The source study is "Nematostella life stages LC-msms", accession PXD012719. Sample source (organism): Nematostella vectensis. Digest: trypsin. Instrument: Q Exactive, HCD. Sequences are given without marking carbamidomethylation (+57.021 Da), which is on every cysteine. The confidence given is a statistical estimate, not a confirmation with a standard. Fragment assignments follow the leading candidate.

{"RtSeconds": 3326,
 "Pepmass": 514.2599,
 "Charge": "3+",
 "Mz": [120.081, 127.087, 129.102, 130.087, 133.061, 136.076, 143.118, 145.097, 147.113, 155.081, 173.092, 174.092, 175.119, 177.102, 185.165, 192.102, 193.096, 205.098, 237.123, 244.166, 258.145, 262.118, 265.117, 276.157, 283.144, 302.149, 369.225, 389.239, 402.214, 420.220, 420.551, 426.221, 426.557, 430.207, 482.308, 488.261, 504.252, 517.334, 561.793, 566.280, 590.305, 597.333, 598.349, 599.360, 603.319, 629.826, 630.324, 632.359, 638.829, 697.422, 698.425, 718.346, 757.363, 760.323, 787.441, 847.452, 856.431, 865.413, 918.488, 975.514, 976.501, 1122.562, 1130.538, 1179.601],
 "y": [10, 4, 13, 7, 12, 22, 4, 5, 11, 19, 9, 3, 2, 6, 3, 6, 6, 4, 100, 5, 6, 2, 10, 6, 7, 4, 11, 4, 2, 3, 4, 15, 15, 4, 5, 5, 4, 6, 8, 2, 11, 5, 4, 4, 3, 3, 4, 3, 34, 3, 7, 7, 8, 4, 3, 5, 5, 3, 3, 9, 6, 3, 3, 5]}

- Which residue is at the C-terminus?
  Lysine [K].

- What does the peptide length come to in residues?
  Residues: 14.

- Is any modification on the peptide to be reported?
  No reportable modification.

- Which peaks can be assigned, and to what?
  a2	237.123
y12++	638.829
Y immonium	136.076
int(PG)	155.081
y12+++ 13C	426.557
y12+++	426.221
y1-H2O	129.102
y11++	590.305
y1	147.113
b2	265.117
F immonium	120.081
y9	975.514
y10++	561.793
y1-NH3	130.087
int(GF-CO)	177.102
y2-H2O	258.145
y2	276.157
y4	517.334
y9++	488.261
y7	847.452
y11	1179.601
y12-H2O++ 13C	630.324
int(PG-CO)	127.087
y3	389.239
int(PGFGA)	430.207
int(PGF)	302.149
int(GF)	205.098
y12-H2O++	629.826
y8	918.488
y5	632.359
int(GFG)	262.118

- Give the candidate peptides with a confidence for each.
  TYPGFGANTDKIEK (confidence 0.99)